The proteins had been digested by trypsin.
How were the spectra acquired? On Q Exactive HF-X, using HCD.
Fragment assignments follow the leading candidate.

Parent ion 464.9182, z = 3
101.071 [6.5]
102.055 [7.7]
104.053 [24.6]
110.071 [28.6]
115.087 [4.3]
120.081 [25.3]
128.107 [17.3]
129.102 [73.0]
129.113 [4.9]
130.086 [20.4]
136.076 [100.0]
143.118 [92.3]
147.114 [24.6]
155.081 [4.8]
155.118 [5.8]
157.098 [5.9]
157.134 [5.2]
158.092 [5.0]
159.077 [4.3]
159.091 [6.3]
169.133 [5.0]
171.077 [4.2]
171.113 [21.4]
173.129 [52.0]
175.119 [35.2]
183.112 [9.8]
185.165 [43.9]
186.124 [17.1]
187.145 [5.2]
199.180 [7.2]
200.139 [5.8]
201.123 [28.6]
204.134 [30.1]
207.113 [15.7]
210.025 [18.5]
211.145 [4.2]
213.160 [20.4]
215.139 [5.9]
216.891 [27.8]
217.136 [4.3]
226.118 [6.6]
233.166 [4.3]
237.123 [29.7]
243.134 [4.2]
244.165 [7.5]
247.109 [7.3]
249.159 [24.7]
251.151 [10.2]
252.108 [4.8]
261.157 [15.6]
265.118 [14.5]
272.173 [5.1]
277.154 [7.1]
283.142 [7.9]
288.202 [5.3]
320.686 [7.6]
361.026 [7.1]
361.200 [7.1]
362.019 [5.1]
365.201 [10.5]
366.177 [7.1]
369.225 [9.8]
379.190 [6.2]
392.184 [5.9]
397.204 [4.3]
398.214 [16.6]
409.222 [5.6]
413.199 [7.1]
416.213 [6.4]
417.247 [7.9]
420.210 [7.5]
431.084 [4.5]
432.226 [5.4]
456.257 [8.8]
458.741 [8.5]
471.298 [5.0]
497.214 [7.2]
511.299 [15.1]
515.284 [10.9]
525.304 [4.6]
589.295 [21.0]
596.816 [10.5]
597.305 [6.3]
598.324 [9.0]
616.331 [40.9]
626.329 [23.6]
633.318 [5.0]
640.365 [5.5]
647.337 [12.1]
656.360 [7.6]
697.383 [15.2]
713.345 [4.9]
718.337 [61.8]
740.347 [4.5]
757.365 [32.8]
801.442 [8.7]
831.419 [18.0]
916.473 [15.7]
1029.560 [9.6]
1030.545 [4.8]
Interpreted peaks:
Y immonium: 136.076
y1-H2O: 129.102
a2: 173.129
y6: 616.331
y2: 204.134
b2: 201.123
y1: 147.114
y1-NH3: 130.086
y2-H2O: 186.124
y11 3+: 398.214
y9: 916.473
y12 2+: 647.337
y10 2+: 515.284
y11 2+: 596.816
b2-H2O: 183.112
y10: 1029.560
y6-H2O: 598.324
y8: 801.442
y9 2+: 458.741
y4: 420.210
internal YLD: 392.184
First choice: VTYLDGKPVTDGK (high)
Calculated mass: 1391.7296 Da
Error: +2.2 ppm
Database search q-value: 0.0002
Measured neutral mass: 1391.733 Da